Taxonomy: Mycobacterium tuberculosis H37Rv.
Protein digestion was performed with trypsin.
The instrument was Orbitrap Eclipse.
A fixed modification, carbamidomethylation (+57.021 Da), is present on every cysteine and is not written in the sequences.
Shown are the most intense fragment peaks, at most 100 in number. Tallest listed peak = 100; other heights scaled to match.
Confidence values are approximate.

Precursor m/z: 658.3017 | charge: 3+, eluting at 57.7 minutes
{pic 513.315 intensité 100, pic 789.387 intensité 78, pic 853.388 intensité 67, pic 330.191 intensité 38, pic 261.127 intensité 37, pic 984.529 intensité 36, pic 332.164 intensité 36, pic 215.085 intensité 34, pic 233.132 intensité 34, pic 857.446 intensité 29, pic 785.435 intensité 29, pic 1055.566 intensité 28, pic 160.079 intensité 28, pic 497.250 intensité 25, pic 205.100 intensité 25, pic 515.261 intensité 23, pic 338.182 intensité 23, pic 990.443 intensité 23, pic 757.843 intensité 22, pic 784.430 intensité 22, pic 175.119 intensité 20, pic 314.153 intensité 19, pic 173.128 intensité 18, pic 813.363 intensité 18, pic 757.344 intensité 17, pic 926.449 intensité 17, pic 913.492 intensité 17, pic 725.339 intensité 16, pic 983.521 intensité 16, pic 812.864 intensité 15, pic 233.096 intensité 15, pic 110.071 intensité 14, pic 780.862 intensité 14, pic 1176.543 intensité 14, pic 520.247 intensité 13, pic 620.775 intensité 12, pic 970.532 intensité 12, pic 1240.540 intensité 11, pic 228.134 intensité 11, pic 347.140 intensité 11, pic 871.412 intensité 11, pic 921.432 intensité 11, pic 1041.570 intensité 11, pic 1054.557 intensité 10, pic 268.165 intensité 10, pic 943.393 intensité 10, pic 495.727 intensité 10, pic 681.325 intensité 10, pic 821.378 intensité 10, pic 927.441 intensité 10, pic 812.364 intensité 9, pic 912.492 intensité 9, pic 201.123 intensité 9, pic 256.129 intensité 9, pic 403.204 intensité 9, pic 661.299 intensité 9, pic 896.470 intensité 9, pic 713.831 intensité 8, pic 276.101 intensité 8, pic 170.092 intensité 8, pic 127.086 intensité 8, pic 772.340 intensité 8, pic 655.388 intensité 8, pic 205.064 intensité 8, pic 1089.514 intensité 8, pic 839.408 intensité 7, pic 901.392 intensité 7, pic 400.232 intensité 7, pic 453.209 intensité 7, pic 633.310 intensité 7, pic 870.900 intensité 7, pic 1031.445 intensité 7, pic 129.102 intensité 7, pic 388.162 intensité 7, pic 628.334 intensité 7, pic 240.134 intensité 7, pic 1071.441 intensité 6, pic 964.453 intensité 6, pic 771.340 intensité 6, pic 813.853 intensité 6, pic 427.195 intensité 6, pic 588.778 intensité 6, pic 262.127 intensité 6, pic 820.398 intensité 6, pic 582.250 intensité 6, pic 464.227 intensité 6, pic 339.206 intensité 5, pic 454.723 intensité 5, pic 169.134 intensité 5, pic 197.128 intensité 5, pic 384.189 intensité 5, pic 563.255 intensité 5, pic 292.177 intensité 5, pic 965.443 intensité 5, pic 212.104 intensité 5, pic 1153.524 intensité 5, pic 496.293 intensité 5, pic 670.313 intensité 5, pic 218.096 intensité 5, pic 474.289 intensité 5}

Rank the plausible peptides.
MTVQSSVSYHPYEM[Oxidation]AAR
Estimated probability: 99%

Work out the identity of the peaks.
175.119 y1 +R, 464.227 y4 +M[Oxidation]AA, 853.388 y7 +PYE, 427.195 y7²⁺, 990.443 y8 +H, 495.727 y8²⁺, 1153.524 y9 +Y, 1240.540 y10 +S, 620.775 y10²⁺, 670.313 y11²⁺ +V, 713.831 y12²⁺ +S, 757.344 y13²⁺ +S, 821.378 y14²⁺ +Q, 870.900 y15²⁺ +V, 921.432 y16²⁺ +T, 233.096 b2 +MT, 332.164 b3 +V, 820.398 b8, 400.232 y4-CH4SO, 789.387 y7-CH4SO, 926.449 y8-CH4SO, 1089.514 y9-CH4SO, 1176.543 y10-CH4SO, 588.778 y10-CH4SO²⁺, 661.299 y11-H2O²⁺, 725.339 y13-CH4SO²⁺, 812.364 y14-H2O²⁺, 812.864 y14-NH3²⁺, 215.085 b2-H2O, 314.153 b3-H2O, 965.443 b9-H2O, 205.100 a2, 388.162 internal SYH, 110.071 imm H, 757.843 y13²⁺ M+1, 813.363 y14-NH3²⁺ M+1
Likely co-fragmented peptide: NMQDM[Oxidation]VEDYR [z=2] - 338.182 y2, 453.209 y3, 582.250 y4, 681.325 y5, 1071.441 y8